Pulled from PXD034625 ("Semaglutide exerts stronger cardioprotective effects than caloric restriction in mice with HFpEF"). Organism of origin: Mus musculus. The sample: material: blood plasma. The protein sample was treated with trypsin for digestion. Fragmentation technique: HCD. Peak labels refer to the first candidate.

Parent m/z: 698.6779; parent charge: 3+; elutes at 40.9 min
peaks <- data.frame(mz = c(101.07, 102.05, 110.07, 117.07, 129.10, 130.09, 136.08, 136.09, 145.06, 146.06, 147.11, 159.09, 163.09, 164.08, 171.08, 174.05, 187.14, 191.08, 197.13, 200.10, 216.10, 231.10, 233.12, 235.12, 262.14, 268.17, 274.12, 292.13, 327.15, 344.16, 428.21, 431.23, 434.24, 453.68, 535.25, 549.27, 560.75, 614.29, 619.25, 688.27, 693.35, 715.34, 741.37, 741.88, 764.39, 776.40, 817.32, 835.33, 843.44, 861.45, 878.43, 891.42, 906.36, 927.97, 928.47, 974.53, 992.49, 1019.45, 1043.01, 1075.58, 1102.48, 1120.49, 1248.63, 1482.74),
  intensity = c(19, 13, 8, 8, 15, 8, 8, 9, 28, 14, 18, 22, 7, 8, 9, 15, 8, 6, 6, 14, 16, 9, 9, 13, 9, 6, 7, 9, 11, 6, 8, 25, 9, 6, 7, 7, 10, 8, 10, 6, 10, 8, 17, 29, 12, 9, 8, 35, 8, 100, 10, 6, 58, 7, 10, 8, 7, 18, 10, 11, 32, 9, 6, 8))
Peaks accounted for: imm E at 102.05 | imm H at 110.07 | y1-H2O at 129.10 | y1-NH3 at 130.09 | imm Y at 136.08 | a1 at 136.09 | y1 at 147.11 | imm W at 159.09 | b1 at 164.08 | b2 at 327.15 | internal PSKD at 428.21 | y7 2+ at 431.23 | y3 at 434.24 | b7 2+ at 453.68 | y4 at 549.27 | b9 2+ at 560.75 | internal PSKDW at 614.29 | b4 at 619.25 | b5-H2O at 688.27 | internal PSKDWT at 715.34 | y6 at 764.39 | b6-H2O at 817.32 | b6 at 835.33 | y7-H2O at 843.44 | y7 at 861.45 | b7 at 906.36 | y8 at 974.53 | b8 at 1019.45 | y9 at 1075.58 | b9-H2O at 1102.48 | b9 at 1120.49
Top hit: (+26)-HYYESEALTIPSKDWTK
Certainty: 0.75
Other candidates: none
Neutral mass: 2093.012 Da